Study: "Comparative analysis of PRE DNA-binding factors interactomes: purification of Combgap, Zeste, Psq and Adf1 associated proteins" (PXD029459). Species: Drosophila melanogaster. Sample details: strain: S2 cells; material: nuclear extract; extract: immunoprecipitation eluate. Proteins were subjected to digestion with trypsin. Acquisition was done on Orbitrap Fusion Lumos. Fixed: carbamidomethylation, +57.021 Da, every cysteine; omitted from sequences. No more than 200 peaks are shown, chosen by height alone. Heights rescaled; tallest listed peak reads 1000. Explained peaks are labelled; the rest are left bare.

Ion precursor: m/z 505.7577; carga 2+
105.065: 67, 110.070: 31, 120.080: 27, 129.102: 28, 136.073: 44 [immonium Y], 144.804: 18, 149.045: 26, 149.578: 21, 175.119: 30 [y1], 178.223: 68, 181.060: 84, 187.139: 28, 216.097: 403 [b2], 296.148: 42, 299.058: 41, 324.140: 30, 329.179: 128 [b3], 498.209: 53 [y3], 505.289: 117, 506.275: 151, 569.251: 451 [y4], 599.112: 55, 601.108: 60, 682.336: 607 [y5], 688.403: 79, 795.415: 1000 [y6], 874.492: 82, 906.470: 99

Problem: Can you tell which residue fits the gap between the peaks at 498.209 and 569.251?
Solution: The gap amounts to 71.042; the matching residue is alanine (A) at residue mass 71.037.

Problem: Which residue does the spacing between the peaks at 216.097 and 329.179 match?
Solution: The gap amounts to 113.082; the matching residue is leucine or isoleucine (L/I) at residue mass 113.084.

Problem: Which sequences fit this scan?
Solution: SQLLACYR
Confidence in the match: near certain

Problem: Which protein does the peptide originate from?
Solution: D.melanogaster coding region cloned by GAL4 enhancer trap line (Chchd3, Q24269), residues 168 to 175.